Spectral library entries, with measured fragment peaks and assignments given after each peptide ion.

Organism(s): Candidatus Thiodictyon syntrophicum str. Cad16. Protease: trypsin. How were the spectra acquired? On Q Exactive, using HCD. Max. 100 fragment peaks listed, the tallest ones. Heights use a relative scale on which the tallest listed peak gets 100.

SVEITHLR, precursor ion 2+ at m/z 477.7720
124.328  2;
136.075  6;
137.667  2;
151.007  2;
159.113  100 a2+;
160.829  2;
172.759  2;
173.092  3;
175.119  12 y1+;
185.861  2;
187.108  30 b2+;
193.192  3;
197.129  3 int IT-H2O;
213.098  2;
215.139  5 int IT;
237.123  15;
237.134  3;
239.113  5 int TH;
241.077  3;
251.104  4;
263.658  4 y4++;
281.361  3;
288.202  4 y2+;
307.105  3;
316.150  8 b3+;
375.715  7 y6-H2O++;
393.699  3;
393.724  4;
425.261  7 y3+;
428.445  4;
434.067  3;
526.309  37 y4+;
542.477  4;
561.324  4;
639.395  35 y5+;
666.106  3;
690.365  7;
768.436  60 y6+;
942.489  5
Chance of being right: 99%

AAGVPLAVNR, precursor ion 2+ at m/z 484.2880
123.117  1;
129.102  21;
143.081  11 b2+;
147.113  1;
155.081  1;
159.091  1;
175.118  7 y1+;
183.149  3 int PL-CO;
183.185  2;
189.307  1;
195.382  1;
197.129  2 int VP;
200.103  30 b3+;
201.123  12;
202.107  11;
205.818  1;
211.143  3 int PL;
216.564  1;
222.098  1;
223.092  1;
228.133  1 int AGV;
245.401  1;
262.139  2;
271.176  28 a4+;
272.902  1;
282.181  2 int PLA;
299.171  3 b4+;
335.205  14 y6++;
353.254  2;
368.503  1;
381.249  2 int VPLA;
415.938  1;
417.220  1;
437.298  2;
448.883  2;
459.266  12 y4+;
466.234  1;
620.620  2;
652.376  6 y6-NH3+;
669.403  100 y6+;
685.389  5;
825.494  8 y8+
Chance of being right: 99%

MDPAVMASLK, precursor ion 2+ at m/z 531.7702
120.081  3;
126.055  4;
129.065  2;
129.102  13 y1-H2O+;
130.050  5;
130.086  5 y1-NH3+;
141.102  29 int PA-CO;
144.032  2;
145.061  3;
147.076  2;
147.108  2;
147.113  16 y1+;
155.082  2;
156.048  3;
157.134  3;
169.097  36 int PA;
174.058  17;
175.119  3;
186.123  2;
201.069  25;
201.123  2 int SL;
202.053  3;
211.473  2;
219.080  14 a2+;
224.864  2;
229.119  2;
233.165  3;
240.170  3;
247.074  28 b2+;
254.150  4;
260.196  6 y2+;
268.166  22 int PAV;
284.124  5 int DPA;
307.135  3;
347.228  6 y3+;
371.173  4;
392.246  3;
393.702  3;
399.205  6 int PAVM;
408.736  100 y8++;
418.266  18 y4+;
448.729  4;
470.242  5 int PAVMA;
489.463  3;
539.265  4;
549.306  37 y5+;
557.274  12 int PAVMAS;
612.414  3;
648.374  59 y6+;
652.348  3;
719.412  64 y7+;
754.908  3;
779.364  4;
811.131  3;
816.464  64 y8+;
931.490  5 y9+
Chance of being right: 99%

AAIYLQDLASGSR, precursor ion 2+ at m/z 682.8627
120.081  4;
128.268  4;
135.719  4;
136.076  25 immonium Y;
143.082  5 b2+;
158.092  5 y1-NH3+;
159.091  4;
175.119  9 y1+;
175.909  5;
180.295  4;
183.148  5;
193.129  5;
201.123  6;
205.974  5;
207.340  4;
211.144  13;
215.967  4;
219.007  5;
238.549  6;
240.247  5;
249.159  28 int IY-CO;
256.165  65 b3+;
263.207  5;
277.154  29 int IY;
297.155  5;
299.060  6;
319.172  8 y3+;
324.227  8;
330.641  6;
378.305  6;
391.234  13 a4+;
406.203  29 y4+;
419.228  31 b4+;
449.000  7;
477.242  30 y5+;
493.096  6;
495.528  7;
498.773  6;
515.154  7;
588.338  8;
590.323  42 y6+;
698.161  8;
705.354  51 y7+;
833.412  81 y8+;
884.476  8;
946.497  100 y9+;
1109.555  58 y10+;
1209.440  9;
1365.123  9
Chance of being right: 99%